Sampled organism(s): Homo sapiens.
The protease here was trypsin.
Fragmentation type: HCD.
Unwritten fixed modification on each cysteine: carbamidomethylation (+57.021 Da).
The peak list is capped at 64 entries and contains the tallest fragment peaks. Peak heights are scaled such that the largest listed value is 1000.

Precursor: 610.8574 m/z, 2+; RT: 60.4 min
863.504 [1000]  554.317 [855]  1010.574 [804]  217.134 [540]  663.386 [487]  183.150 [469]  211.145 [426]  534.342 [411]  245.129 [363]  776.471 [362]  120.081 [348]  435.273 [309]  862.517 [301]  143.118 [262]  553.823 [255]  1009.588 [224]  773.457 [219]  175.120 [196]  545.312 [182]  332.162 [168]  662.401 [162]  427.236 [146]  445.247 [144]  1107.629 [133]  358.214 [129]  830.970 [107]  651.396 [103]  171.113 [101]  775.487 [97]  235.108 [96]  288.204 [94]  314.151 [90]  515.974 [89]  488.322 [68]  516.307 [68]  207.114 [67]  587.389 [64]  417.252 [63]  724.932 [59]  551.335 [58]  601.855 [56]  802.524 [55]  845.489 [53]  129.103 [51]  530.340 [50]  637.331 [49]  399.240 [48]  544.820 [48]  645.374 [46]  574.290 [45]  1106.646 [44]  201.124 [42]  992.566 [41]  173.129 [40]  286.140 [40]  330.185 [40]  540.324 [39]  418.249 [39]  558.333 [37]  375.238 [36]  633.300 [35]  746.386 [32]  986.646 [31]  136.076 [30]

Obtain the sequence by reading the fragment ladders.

Precursor m/z 610.8574, charge 2+, neutral mass 1219.700 Da.

y ladder, read from the C-terminal end, beginning with water plus a proton (19.018):
y1 175.120: +156.102 = R
y2 288.204: +113.084 = L/I
y3 435.273: +147.069 = F
y4 534.342: +99.069 = V
y5 663.386: +129.044 = perhaps E
y6 776.471: +113.085 = L/I
y7 863.504: +87.033 = S
y8 1010.574: +147.070 = F
y9 1107.629: +97.055 = P
MH+ minus the last y ion: 113.08 = L/I

For the b series, read from the N-terminus and start from a proton (1.007):
b2 211.145: +210.138 = a gap that may be L/I + P (this step gives no order)
b3 358.214: +147.069 = F
b4 445.247: +87.033 = S
b5 558.333: +113.086 = L/I

From these steps alone: LPFSL[gap 129.044]VFLR. L stands for leucine or isoleucine, which have the same mass.

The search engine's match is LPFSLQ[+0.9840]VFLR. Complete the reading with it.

Gap 129.044 -> Q[+0.9840] (129.043)
Peptide mass: 1219.696 Da (calculated).

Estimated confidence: 99%
Ions assigned:
y(7)	863.504
y(9)++	554.317
y(8)	1010.574
internal PF-CO	217.134
y(5)	663.386
a(2)	183.150
b(2)	211.145
y(4)	534.342
internal PF	245.129
y(6)	776.471
Imm-F	120.081
y(3)	435.273
y(1)	175.120
y(9)-H2O++	545.312
internal PFS	332.162
b(4)-H2O	427.236
b(4)	445.247
y(9)	1107.629
b(3)	358.214
internal FS	235.108
y(2)	288.204
internal PFS-H2O	314.151
internal FS-CO	207.114
a(4)	417.252
precursor-H2O++	601.855
y(7)-H2O	845.489
a(5)	530.340
internal PFSLQ[+0.9840]	574.290
internal SL	201.124
y(8)-H2O	992.566
internal SL-CO	173.129
b(5)-H2O	540.324
y(3)-NH3	418.249
b(5)	558.333